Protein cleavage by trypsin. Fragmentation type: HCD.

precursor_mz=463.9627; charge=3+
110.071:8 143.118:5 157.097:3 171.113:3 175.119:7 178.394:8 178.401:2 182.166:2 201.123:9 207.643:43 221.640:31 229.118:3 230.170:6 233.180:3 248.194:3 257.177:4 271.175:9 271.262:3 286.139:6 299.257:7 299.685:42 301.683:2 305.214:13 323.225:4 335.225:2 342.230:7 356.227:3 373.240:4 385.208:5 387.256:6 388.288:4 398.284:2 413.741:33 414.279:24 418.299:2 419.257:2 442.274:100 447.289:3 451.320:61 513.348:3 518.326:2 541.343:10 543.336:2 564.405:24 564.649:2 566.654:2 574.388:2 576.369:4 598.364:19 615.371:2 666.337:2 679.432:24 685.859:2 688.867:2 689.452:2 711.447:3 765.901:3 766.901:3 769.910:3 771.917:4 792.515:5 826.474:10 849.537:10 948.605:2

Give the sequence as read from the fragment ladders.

The precursor has m/z 463.9627 and charge 3+, which gives a neutral mass of 1388.866 Da.

y series, read from the C-terminus, beginning at water plus a proton (19.018):
y1 451.320: +432.302 = K(+304.21)
y2 564.405: +113.085 = L/I
y3 679.432: +115.027 = D
y4 792.515: +113.083 = L/I
y5 849.537: +57.022 = G
y6 948.605: +99.068 = V
Gap between the last y ion and the whole peptide (MH+): 441.27 = H with the terminal +304.21

The b-ion series, read from the N-terminus, with a start of 1.007 (one proton):
b1 442.274: +441.267 = H with the terminal +304.21
b2 541.343: +99.069 = V
b3 598.364: +57.021 = G
b4 711.447: +113.083 = L/I
b5 826.474: +115.027 = D
Subtract the last b ion from the whole peptide (MH+, less water): 545.39 = possibly K(+304.21) + L/I (order not shown)

Peptide: (+304.21)-HVGLDIK(+304.21) | calculated mass: 1388.864 Da. Telling L from I takes more than these masses.

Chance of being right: 0.99
Labelled peaks:
110.071 → H immonium
143.118 → internal GL-CO
157.097 → internal VG
171.113 → internal GL
201.123 → internal LD-CO
221.640 → b1++
229.118 → internal LD
271.175 → b2++
286.139 → internal GLD
299.685 → b3++
305.214 → cleaved tag
356.227 → b4++
385.208 → internal VGLD
413.741 → b5++
414.279 → a1
442.274 → b1
451.320 → y1
513.348 → a2
541.343 → b2
564.405 → y2
598.364 → b3
679.432 → y3
711.447 → b4
792.515 → y4
826.474 → b5
849.537 → y5
948.605 → y6